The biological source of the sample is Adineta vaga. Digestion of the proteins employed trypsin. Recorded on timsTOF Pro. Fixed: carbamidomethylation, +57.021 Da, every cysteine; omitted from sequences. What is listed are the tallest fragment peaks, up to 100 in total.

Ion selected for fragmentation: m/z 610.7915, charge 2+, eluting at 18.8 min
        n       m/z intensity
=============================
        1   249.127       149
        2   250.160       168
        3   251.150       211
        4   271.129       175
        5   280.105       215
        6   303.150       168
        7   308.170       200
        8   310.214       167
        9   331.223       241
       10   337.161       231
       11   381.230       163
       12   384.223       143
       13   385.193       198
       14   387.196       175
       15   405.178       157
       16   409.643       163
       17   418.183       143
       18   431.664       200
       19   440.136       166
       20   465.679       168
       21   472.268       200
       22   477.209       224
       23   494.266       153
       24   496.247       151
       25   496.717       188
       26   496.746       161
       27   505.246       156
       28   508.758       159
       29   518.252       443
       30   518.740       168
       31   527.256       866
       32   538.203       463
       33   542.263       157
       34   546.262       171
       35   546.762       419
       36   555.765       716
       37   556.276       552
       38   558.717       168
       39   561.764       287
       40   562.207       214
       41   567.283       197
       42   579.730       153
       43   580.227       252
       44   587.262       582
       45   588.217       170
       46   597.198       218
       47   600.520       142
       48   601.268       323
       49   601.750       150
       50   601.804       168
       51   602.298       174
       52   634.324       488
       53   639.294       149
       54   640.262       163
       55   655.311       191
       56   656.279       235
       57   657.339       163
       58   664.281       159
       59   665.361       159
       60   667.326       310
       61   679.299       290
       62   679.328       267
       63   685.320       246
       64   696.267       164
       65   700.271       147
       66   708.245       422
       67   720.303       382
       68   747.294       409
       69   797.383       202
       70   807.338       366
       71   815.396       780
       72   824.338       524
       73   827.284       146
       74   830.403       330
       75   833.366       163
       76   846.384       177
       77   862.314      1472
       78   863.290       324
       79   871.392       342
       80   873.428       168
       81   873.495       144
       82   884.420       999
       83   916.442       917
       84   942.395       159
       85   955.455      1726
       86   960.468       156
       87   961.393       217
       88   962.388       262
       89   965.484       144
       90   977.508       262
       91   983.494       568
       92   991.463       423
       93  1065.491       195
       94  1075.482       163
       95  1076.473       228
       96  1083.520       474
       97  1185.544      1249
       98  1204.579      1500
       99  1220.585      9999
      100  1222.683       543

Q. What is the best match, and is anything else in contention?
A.
#1 HQASYCDVIK - 99%

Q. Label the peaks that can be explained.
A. 1220.585 (precursor), 955.455 (y8), 862.314 (b7), 884.420 (y7), 587.262 (b5), 634.324 (y5), 1083.520 (y9), 747.294 (b6), 962.388 (b8+i), 337.161 (b3), 961.393 (b8), 797.383 (y6), 431.664 (b7^2), 1065.491 (y9-18), 542.263 (y9^2)